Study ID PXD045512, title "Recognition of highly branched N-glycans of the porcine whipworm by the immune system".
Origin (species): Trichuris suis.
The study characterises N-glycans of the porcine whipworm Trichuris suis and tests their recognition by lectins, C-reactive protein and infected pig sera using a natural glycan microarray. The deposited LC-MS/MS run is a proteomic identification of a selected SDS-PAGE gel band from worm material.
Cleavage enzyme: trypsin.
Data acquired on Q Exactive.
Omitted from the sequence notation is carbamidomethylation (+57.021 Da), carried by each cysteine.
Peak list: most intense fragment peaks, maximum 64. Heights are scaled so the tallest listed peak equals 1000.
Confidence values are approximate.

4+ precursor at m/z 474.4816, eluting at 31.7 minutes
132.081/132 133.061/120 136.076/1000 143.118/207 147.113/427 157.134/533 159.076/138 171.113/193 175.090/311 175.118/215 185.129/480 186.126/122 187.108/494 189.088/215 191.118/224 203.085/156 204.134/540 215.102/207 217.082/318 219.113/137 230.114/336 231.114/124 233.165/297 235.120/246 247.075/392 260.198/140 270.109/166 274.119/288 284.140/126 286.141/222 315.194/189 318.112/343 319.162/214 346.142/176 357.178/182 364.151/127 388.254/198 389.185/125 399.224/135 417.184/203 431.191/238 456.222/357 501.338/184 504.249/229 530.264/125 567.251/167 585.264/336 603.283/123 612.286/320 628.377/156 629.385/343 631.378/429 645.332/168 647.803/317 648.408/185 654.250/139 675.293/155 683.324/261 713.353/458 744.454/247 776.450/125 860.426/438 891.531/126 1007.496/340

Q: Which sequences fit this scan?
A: IAMDVAASEFFKEHDGK
Posterior probability: 0.99
Alternatives: none

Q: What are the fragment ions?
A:
  204.134 y2
  157.134 a2
  187.108 y2-NH3
  185.129 b2
  713.353 y6
  860.426 y7
  147.113 y1
  247.075 MD internal
  456.222 y4
  318.112 AMD internal
  1007.496 y8
  585.264 y5
  230.114 AAS internal
  612.286 y10^2
  217.082 SE internal
  647.803 y11^2
  175.090 AM-CO internal
  683.324 y12^2
  431.191 b4
  504.249 y8^2
  286.141 DVA internal
  189.088 SE-CO internal
  319.162 y3
  143.118 VA-CO internal
  215.102 DV internal
  171.113 VA internal
  357.178 y6^2
  346.142 MDV internal
  567.251 y5-H2O
  203.085 AM internal
  159.076 AS internal
  364.151 SEF internal
  530.264 b5
  603.283 y10-H2O^2
  186.126 y2-H2O

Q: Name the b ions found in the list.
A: b2, b4 and b5.

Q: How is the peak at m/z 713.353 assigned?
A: The annotation at m/z 713.353 is y6, which stands for the last 6 residues (KEHDGK), charge 1+.